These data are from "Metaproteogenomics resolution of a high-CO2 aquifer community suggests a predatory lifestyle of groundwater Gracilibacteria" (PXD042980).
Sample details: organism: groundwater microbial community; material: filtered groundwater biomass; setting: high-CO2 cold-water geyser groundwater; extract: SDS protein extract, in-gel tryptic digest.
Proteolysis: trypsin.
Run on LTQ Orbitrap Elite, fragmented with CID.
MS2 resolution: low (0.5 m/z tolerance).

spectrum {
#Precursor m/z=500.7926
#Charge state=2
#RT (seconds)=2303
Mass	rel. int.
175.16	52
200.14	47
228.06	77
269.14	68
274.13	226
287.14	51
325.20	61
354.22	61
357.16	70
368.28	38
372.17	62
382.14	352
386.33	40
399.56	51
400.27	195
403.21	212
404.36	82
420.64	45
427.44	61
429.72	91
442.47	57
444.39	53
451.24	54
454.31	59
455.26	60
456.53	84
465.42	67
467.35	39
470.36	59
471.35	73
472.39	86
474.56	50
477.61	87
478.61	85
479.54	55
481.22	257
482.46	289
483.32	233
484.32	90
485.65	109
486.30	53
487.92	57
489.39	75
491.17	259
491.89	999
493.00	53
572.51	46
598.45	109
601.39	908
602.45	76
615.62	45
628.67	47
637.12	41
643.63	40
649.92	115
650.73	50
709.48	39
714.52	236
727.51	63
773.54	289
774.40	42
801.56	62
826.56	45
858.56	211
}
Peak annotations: 175.16: y1, 200.14: b3, 269.14: b4-H2O, 274.13: y2, 287.14: b4, 368.28: b5-H2O, 403.21: y3, 404.36: y3+i, 429.72: y8^2, 456.53: y9-H2O^2, 467.35: b6-H2O, 491.89: precursor-H2O^2, 598.45: b7, 709.48: b8-H2O, 714.52: y6, 727.51: b8, 801.56: y7, 826.56: b9, 858.56: y8
Sequence: AAGSVVIEVR
Conf.: 99%
Not ruled out: -
Formula: C43H77N13O14
Mass error: -0.6 ppm
Intensity explained: 35%
Bonds covered: 6 of 9
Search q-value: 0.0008
Neutral mass: 999.571 Da
Order not fixed by the main ion series: V5-I7